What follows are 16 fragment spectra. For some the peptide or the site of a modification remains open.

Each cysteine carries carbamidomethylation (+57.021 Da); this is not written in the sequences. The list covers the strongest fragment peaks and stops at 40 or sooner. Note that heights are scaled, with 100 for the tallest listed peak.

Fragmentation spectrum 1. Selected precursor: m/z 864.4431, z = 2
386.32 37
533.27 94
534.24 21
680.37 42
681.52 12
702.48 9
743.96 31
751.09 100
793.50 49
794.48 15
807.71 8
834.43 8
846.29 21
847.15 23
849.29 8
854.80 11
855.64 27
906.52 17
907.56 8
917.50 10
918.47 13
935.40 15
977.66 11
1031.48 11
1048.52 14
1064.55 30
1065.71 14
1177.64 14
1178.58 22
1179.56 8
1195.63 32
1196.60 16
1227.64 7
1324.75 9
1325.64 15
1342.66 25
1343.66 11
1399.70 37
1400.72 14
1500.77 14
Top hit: NLTN[Deamidated]GYSAILFFPNR
Confidence: almost certain
Alternative assignments: none
PTMs: deamidation on N4
Intensity explained: 87%
Bonds covered: 11 of 14
Neutral mass: 1726.872 Da
Order taken from the database: N4-G5, P13-R15
Assignments: 751.09 y13^2; 533.27 y4; 793.50 y6; 680.37 y5; 386.32 y3; 1399.70 y12; 1195.63 b11; 1064.55 y9; 855.64 precursor-18^2; 1342.66 b12; 1178.58 b11-17; 534.24 y4 iso1; 906.52 y7; 1196.60 b11 iso1; 794.48 y6 iso1; 935.40 b9; 1325.64 b12-17; 1177.64 b11-18; 1400.72 y12 iso1; 1048.52 b10; 1500.77 y13; 1065.71 y9 iso1; 918.47 b9-17; 681.52 y5 iso1; 977.66 y8; 1343.66 b12 iso1; 1031.48 b10-17; 917.50 b9-18; 1324.75 b12-18; 907.56 y7 iso1; 807.71 y14^2; 1179.56 b11-17 iso1; 1227.64 y10

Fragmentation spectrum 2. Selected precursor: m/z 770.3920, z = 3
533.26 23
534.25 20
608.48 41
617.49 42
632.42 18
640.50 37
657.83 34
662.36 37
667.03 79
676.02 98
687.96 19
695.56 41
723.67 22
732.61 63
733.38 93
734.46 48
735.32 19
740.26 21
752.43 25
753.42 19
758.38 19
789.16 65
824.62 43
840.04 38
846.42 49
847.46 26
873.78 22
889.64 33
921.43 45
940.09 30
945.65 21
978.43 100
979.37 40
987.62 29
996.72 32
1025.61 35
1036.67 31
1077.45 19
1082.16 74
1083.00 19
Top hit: SN[Deamidated]GGFYLGSIGGPAAILAQNCIK
Confidence: more likely than not
Alternative assignments: none
Neutral mass: 2308.154 Da
Assignments: 676.02 b15^2; 733.38 y6; 667.03 b15-18^2; 1082.16 b22^2; 789.16 b17^2; 732.61 b16^2; 846.42 y7; 734.46 y6 iso1; 824.62 b18^2; 662.36 y5; 640.50 b14^2; 1025.61 y20^2 or b21^2; 847.46 y7 iso1; 723.67 b16-18^2; 945.65 b20^2; 740.26 b7

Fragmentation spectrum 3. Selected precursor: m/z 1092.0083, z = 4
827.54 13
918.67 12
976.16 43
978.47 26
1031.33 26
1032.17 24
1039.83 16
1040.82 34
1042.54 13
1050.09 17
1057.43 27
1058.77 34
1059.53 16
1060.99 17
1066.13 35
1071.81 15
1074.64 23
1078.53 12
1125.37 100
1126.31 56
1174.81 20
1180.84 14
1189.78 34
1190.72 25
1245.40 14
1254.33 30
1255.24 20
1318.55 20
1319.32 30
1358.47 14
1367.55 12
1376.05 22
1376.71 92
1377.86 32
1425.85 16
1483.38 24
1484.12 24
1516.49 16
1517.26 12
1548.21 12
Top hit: GGVYHTLVTNQTQDVDEEEGLQDDEEEELIAEFIQDKK picked at isotope +1
Confidence: less likely
Alternative assignments: GGVYHTLVTN[Deamidated]QTQDVDEEEGLQDDEEEELIAEFIQDKK (less likely); GGVYHTLVTNQ[Deamidated]TQDVDEEEGLQDDEEEELIAEFIQDKK (less likely); GGVYHTLVTNQTQ[Deamidated]DVDEEEGLQDDEEEELIAEFIQDKK (less likely)
Neutral mass: 4364.004 Da (M+1 peak)
Assignments under the best match: 1125.37 y19^2; 976.16 y16^2; 1058.77 b19^2; 1189.78 y20^2; 1254.33 y21^2; 978.47 y8; 1483.38 y25^2; 1074.64 y9-17; 1376.05 y23^2; 1318.55 y22^2; 1425.85 y24^2; 1516.49 b27^2; 827.54 b8; 1042.54 b10; 918.67 y15^2

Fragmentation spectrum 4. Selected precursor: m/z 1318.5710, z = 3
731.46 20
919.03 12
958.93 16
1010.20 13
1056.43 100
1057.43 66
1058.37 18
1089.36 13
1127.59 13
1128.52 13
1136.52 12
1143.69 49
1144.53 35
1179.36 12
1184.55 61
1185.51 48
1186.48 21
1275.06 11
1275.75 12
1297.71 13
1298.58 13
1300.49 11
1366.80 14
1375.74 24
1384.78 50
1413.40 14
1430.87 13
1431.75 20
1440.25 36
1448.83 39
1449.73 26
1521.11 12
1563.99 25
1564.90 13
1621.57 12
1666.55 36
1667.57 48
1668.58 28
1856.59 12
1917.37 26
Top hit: MFEESSDSPERGENAPSSVGTEDESIGAPTADN[Deamidated]EANPK picked at isotope +1
Confidence: less likely
Alternative assignments: MFEESSDSPERGENAPSSVGTEDESIGAPTADNEAN[Deamidated]PK picked at isotope +1 (less likely); MFEESSDSPERGENAPSSVGTEDESIGAPTADNEANPK picked at isotope +2 (less likely); MFEESSDSPERGEN[Deamidated]APSSVGTEDESIGAPTADNEANPK picked at isotope +1 (less likely)
Either deamidation, or the instrument picked a heavier isotope.
Neutral mass: 3952.691 Da (M+1 peak)
Assignments under the best match: 1384.78 b26^2; 1143.69 y23^2; 1448.83 b28^2; 1666.55 b15; 1563.99 y31^2; 1375.74 b26-18^2; 958.93 y19^2; 1413.40 b27^2; 1089.36 b21-18^2 or b21-17^2; 1010.20 b9 or b19-18^2; 1275.75 b24-18^2; 1521.11 y30^2; 1621.57 y32^2; 1179.36 y24^2

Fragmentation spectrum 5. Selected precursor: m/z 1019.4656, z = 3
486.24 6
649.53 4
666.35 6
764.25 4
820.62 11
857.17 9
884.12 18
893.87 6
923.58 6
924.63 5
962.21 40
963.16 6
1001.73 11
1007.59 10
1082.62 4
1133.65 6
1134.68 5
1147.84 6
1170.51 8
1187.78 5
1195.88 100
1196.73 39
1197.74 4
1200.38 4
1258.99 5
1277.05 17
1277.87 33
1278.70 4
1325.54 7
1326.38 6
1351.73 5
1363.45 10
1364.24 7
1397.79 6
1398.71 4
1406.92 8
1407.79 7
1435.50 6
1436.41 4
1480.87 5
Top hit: WGSGDYPEIQPIGEDLKSEYEVWDDK picked at isotope +1
Confidence: highly likely
Alternative assignments: none
PTMs: none
Intensity explained: 49%
Bonds covered: 9 of 25
Neutral mass: 3055.375 Da (M+1 peak)
Order taken from the database: G4-D5, P7-E8, I9-Q10, P11-I12, G13-K17, S18-K26
Assignments: 1195.88 y20^2; 962.21 y16^2; 884.12 y22-18^3; 1277.05 y21^2; 1363.45 y23^2; 857.17 y14^2; 1170.51 y9; 1406.92 y24^2; 666.35 b6; 1435.50 y25^2; 1082.62 y18^2

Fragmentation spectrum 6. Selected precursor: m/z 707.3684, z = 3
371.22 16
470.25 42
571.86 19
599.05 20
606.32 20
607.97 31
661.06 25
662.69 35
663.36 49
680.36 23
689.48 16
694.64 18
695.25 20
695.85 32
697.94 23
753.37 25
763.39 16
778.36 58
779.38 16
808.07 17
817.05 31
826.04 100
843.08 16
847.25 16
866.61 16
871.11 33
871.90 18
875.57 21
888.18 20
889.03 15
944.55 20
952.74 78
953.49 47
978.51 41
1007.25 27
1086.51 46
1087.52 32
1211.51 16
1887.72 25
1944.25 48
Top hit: N[Deamidated]GVVVPNSQFVSIDGSTGTLK
Confidence: highly likely
Alternative assignments: none
PTMs: deamidation on N1
Intensity explained: 42%
Bonds covered: 6 of 20
Neutral mass: 2119.083 Da
Order taken from the database: N1-V4, P6-V11, S12-I13, S16-K21
Assignments: 826.04 y16^2; 778.36 y8; 663.36 y7; 470.25 b5; 978.51 y10; 662.69 b13-18^2; 817.05 y16-18^2; 875.57 y17^2; 606.32 y6; 571.86 b11^2; 371.22 b4; 866.61 y17-18^2; 1211.51 b12-18; 779.38 y8 iso1; 843.08 b17-18^2

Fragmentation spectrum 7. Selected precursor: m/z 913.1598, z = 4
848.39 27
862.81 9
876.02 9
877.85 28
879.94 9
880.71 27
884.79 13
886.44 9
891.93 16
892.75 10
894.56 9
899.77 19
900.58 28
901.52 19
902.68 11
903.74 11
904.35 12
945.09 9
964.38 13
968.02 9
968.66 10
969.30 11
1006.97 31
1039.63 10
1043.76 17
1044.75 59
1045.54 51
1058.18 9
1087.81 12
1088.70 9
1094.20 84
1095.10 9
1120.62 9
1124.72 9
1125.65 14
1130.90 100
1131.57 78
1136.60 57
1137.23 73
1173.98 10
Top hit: IQQFDDNDSDEDIWEEKEITFSPNAQQHNR picked at isotope +1
Confidence: about even
Alternative assignments: none
Neutral mass: 3648.610 Da (M+1 peak)
Assignments: 1094.20 y27^3; 1136.60 y28^3; 964.38 y8 or y16^2

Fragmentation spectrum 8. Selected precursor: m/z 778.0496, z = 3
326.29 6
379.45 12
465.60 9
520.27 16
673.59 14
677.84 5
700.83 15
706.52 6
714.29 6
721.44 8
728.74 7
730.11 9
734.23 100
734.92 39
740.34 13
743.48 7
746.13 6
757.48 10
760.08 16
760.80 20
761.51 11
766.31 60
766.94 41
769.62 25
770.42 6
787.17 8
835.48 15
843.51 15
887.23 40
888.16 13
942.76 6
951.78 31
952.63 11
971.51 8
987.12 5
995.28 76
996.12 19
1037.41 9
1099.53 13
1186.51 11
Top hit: GGTQSESLNLSLTDGN[Deamidated]GRPTQAK
Confidence: more likely than not
Alternative assignments: none
Neutral mass: 2331.127 Da
Assignments: 995.28 y19^2; 887.23 y17^2; 951.78 y18^2; 843.51 y16^2; 700.83 y6 or y20-18^3; 673.59 y13^2; 740.34 y21^3; 379.45 y7^2; 757.48 y7; 465.60 y9^2; 730.11 y14^2; 787.17 y15^2; 743.48 b8-17; 706.52 y20^3; 942.76 y18-18^2; 326.29 b4-18

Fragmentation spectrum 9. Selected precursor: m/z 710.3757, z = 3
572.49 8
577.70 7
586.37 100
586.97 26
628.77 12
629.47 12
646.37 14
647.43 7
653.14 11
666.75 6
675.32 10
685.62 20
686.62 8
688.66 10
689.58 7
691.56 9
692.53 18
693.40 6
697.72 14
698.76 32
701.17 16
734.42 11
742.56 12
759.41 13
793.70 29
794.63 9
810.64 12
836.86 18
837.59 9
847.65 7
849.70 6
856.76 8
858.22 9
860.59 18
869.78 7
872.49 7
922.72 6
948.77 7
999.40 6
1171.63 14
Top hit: QPLAVGGEVEYILIDQNNR picked at isotope +1
Confidence: highly likely
Alternative assignments: none
PTMs: none
Intensity explained: 19%
Bonds covered: 5 of 18
Neutral mass: 2128.105 Da (M+1 peak)
Order taken from the database: Q1-V5, G6-Y11, D15-R19
Assignments: 685.62 b13^2; 646.37 y5; 759.41 y6; 810.64 y14^2; 628.77 b12^2; 734.42 b8-18; 572.49 b11^2; 647.43 y5 iso1; 872.49 y7

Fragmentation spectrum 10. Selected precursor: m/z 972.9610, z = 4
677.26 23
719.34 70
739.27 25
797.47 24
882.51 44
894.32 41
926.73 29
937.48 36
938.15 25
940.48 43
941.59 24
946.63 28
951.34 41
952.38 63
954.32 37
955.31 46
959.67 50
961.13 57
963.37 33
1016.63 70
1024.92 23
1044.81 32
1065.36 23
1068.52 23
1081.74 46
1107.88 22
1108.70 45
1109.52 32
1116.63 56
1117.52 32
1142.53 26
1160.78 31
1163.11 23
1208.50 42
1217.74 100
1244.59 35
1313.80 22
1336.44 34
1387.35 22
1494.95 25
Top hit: QQSPIDIQTDKVCYDQELASNPLQFSYGVCQGAK picked at isotope +1
Confidence: more likely than not
Alternative assignments: QQSPIDIQTDKVCYDQELASN[Deamidated]PLQFSYGVCQGAK (less likely)
Either deamidation, or the instrument picked a heavier isotope.
Neutral mass: 3887.815 Da (M+1 peak)
Assignments under the best match: 1217.74 b21^2; 719.34 y7; 1116.63 y10; 1081.74 b18^2; 882.51 y8; 1244.59 y11; 1117.52 y10 iso1; 1160.78 b20^2; 1494.95 b26-18^2; 1024.92 b17^2; 677.26 b12^2; 1313.80 b23-18^2

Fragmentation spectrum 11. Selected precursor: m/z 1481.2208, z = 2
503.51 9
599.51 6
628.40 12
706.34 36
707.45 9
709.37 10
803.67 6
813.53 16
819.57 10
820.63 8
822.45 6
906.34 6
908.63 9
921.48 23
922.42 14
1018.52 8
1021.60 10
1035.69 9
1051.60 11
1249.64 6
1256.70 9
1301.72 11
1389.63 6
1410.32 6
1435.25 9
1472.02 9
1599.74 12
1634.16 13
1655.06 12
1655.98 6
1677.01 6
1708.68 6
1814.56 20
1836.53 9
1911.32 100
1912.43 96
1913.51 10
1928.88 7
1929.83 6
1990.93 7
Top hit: GYEVLFLVEPVDEYCIQSLPEFEGK picked at isotope +1
Confidence: highly likely
Alternative assignments: none
PTMs: only the fixed ones
Intensity explained: 25%
Bonds covered: 8 of 24
Neutral mass: 2960.427 Da (M+1 peak)
Order taken from the database: G1-V4, L5-F6, E9-D12, E13-Q17, P20-K25
Assignments: 706.34 y6; 921.48 b8; 922.42 b8 iso1; 1599.74 y13; 709.37 b6; 819.57 y7; 1256.70 y21^2; 707.45 y6 iso1; 1472.02 precursor-18^2; 822.45 b7; 906.34 y8

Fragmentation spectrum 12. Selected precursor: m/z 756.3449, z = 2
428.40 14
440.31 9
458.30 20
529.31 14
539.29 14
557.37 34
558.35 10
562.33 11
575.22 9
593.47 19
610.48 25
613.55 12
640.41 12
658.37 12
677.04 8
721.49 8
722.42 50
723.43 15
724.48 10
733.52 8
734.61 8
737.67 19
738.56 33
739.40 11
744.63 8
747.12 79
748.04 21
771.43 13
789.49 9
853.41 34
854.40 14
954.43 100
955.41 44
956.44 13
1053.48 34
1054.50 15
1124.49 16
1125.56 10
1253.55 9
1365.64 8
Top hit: TGVEAVTMCNTAEK picked at isotope +1
Confidence: almost certain
Alternative assignments: none
PTMs: only the fixed ones
Intensity explained: 72%
Bonds covered: 8 of 13
Neutral mass: 1510.675 Da (M+1 peak)
Order taken from the database: T1-G2, N10-K14
Assignments: 954.43 y8; 747.12 precursor-18^2; 722.42 y6; 955.41 y8 iso1; 1053.48 y9; 557.37 b6; 853.41 y7; 458.30 b5; 1124.49 y10; 723.43 y6 iso1; 1054.50 y9 iso1; 854.40 y7 iso1; 539.29 b6-18; 529.31 a6; 771.43 b8-18; 640.41 b7-18; 658.37 b7; 562.33 y5; 558.35 b6 iso1; 1125.56 y10 iso1; 789.49 b8; 1253.55 y11; 440.31 b5-18; 677.04 y12^2

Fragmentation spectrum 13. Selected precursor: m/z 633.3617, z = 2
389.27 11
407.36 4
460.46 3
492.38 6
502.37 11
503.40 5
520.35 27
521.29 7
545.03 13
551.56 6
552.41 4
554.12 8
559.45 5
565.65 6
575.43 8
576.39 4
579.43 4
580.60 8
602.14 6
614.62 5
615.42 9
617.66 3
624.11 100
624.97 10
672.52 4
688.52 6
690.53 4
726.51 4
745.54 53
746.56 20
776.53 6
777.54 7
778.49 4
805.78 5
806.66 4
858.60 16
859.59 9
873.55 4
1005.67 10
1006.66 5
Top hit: TGTFIGLDSLLK picked at isotope +1
Confidence: almost certain
Alternative assignments: none
PTMs: none
Intensity explained: 76%
Bonds covered: 6 of 11
Neutral mass: 1264.709 Da (M+1 peak)
Order taken from the database: T1-T3, S9-K12
Assignments: 624.11 precursor-18^2; 745.54 y7; 520.35 b5; 746.56 y7 iso1; 858.60 y8; 545.03 y10-18^2; 389.27 b4-18; 502.37 b5-18; 1005.67 y9; 859.59 y8 iso1; 575.43 y5; 777.54 a8; 521.29 b5 iso1; 688.52 y6; 492.38 a5; 1006.66 y9 iso1; 559.45 b6-18; 407.36 b4; 690.53 b7; 672.52 b7-18; 460.46 y4

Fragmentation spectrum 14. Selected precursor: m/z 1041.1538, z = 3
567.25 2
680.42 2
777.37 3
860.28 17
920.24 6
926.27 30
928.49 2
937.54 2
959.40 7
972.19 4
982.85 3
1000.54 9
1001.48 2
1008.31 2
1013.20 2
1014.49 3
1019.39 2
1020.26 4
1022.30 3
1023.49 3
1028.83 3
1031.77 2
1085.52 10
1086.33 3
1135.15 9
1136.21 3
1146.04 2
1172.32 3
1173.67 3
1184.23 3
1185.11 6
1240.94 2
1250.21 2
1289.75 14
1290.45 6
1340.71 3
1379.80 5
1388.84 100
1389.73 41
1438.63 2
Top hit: SGTVPTPLVVGLGSACEVAMQEM[Oxidation]EYDHAR picked at isotope +1
Confidence: more likely than not
Alternative assignments: SGTVPTPLVVGLGSACEVAM[Oxidation]QEMEYDHAR picked at isotope +1 (less likely)
The site of the modification is ambiguous.
Neutral mass: 3120.440 Da (M+1 peak)
Assignments under the best match: 1388.84 y25^2; 926.27 y25^3; 860.28 y23^3; 1289.75 y23^2; 1085.52 y19^2; 1135.15 y20^2; 1000.54 y17^2; 972.19 y16^2; 928.49 y15^2; 937.54 y7

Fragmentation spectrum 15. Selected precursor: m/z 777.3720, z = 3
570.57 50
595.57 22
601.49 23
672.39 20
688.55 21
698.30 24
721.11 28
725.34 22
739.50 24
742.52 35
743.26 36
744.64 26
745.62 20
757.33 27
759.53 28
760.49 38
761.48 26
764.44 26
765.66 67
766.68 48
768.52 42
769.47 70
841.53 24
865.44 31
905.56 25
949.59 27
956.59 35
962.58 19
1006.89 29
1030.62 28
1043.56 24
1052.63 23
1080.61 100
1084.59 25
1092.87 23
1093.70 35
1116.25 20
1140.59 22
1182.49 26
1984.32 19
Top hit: none found
Neutral mass: 2329.094 Da

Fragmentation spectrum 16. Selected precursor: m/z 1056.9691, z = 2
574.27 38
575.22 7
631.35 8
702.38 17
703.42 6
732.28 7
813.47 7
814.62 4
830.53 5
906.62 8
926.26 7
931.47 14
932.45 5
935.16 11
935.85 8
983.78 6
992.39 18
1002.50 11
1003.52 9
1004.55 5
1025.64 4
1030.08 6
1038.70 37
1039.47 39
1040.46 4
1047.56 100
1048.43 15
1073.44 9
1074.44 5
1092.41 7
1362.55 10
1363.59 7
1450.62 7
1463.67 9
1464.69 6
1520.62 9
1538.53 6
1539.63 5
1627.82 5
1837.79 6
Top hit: ENGGQYTCEAATQGAPSDKK picked at isotope +1
Confidence: almost certain
Alternative assignments: none
PTMs: only the fixed ones
Intensity explained: 81%
Bonds covered: 12 of 19
Neutral mass: 2111.924 Da (M+1 peak)
Order taken from the database: G4-Y6, C8-E9, G14-A15, P16-D18
Assignments: 1047.56 precursor-18^2; 1039.47 b9; 574.27 y5; 992.39 y19^2; 702.38 y7; 931.47 y9; 935.16 y18^2; 1002.50 y10; 1362.55 y13; 1520.62 b15-18; 1073.44 y11; 1003.52 y10 iso1; 1463.67 y14; 631.35 b6-18; 906.62 y17^2; 813.47 y8-17; 575.22 y5 iso1; 1092.41 b10-18; 1450.62 b14-17; 732.28 b7-18; 1363.59 y13 iso1; 703.42 y7 iso1; 1464.69 y14 iso1; 1837.79 b18; 1538.53 b15; 1539.63 b15 iso1; 932.45 y9 iso1; 830.53 y8; 1074.44 y11 iso1; 1040.46 b9 iso1; 814.62 y8-17 iso1

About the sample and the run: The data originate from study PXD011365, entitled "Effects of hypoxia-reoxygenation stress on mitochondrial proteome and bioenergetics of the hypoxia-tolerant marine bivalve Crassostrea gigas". Species sampled: Magallana gigas. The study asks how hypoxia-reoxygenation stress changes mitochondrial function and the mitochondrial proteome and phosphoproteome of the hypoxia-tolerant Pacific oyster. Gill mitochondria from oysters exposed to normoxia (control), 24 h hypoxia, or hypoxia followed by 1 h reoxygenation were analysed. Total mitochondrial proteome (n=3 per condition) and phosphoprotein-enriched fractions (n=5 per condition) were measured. Digestion: trypsin. Low-resolution MS/MS; allow 0.5 m/z on fragment masses.